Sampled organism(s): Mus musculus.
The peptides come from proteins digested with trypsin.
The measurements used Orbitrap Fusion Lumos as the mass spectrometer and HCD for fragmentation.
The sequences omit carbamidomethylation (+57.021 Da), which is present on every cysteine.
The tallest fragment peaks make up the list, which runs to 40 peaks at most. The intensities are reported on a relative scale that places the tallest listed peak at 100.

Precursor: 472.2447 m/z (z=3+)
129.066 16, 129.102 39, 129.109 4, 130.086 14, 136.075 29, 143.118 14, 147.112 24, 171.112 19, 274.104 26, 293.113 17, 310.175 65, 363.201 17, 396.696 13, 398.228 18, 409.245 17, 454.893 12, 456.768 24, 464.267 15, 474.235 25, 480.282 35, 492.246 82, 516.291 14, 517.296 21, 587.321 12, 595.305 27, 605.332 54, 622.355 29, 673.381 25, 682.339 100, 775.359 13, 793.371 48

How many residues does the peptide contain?
The peptide is 12 residues long.

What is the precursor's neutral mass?
Applying (m/z − 1.00728) × 3 yields 1413.712 Da.

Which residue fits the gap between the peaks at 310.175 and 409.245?
It works out to 99.070, which fits valine (V) (residue mass 99.068).

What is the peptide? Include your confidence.
  KAYELQSDAVYK: firm

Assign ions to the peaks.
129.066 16 n/a, 129.102 39 y1-H2O, 129.109 4 n/a, 130.086 14 y1-NH3, 136.075 29 immonium Y, 143.118 14 int(AV-CO), 147.112 24 y1, 171.112 19 int(AV), 274.104 26 int(SDA), 293.113 17 int(YE), 310.175 65 y2, 363.201 17 b3, 396.696 13 y7-H2O++, 398.228 18 n/a, 409.245 17 y3, 454.893 12 n/a, 456.768 24 n/a, 464.267 15 n/a, 474.235 25 b4-H2O, 480.282 35 y4, 492.246 82 b4, 516.291 14 n/a, 517.296 21 n/a, 587.321 12 b5-H2O, 595.305 27 y5, 605.332 54 b5, 622.355 29 n/a, 673.381 25 n/a, 682.339 100 y6, 775.359 13 n/a, 793.371 48 y7-NH3

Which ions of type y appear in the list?
y1, y2, y3, y4, y5 and y6.

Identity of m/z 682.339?
m/z 682.339 represents y6, namely the last 6 residues (SDAVYK), charge 1+.